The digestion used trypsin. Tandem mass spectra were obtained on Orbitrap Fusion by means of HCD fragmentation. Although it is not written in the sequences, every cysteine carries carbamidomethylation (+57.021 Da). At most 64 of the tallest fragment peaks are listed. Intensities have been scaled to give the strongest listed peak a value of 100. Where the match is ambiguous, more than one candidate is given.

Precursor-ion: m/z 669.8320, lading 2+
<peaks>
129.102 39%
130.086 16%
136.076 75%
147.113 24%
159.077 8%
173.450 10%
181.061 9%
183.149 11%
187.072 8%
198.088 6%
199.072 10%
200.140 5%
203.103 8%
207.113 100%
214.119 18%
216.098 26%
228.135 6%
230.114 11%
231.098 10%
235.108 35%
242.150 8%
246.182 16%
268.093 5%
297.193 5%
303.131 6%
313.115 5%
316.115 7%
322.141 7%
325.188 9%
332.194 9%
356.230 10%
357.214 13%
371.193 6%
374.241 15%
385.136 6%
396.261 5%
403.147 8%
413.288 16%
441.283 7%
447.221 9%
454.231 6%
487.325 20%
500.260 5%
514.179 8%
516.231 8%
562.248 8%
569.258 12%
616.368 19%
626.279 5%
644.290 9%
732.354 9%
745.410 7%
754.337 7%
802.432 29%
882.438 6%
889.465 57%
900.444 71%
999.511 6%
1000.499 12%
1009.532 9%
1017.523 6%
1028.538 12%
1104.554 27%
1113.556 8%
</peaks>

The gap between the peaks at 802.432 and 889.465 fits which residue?
The two peaks differ by 87.033; this matches serine (S), residue mass 87.032.

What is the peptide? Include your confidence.
1. AYSQSGEELQVK 0.99

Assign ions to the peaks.
207.113 is a_2 | 136.076 is Imm-Y | 889.465 is y_8 | 129.102 is y_1-H2O | 235.108 is b_2 | 802.432 is y_7 | 1104.554 is y_10 | 216.098 is int(SQ) | 147.113 is y_1 | 487.325 is y_4 | 616.368 is y_5 | 130.086 is y_1-NH3 | 246.182 is y_2 | 374.241 is y_3 | 357.214 is y_3-NH3 | 1000.499 is y_9-NH3 | 356.230 is y_3-H2O | 187.072 is int(GE) | 403.147 is int(SGEE) | 242.150 is int(LQ) | 159.077 is int(GE-CO) | 316.115 is int(GEE) | 745.410 is y_6 | 322.141 is b_3 | 198.088 is int(SQ-H2O) | 999.511 is y_9-H2O | 228.135 is int(QV) | 1017.523 is y_9 | 371.193 is int(ELQ) | 303.131 is int(SQS) | 500.260 is y_9-H2O++ | 200.140 is int(QV-CO)

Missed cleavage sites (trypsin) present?
None.

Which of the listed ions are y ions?
y1, y2, y3, y4, y5, y6, y7, y8, y9 and y10.

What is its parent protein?
Leucine--tRNA ligase (leuS, Q8RIQ3), residues 597 to 608.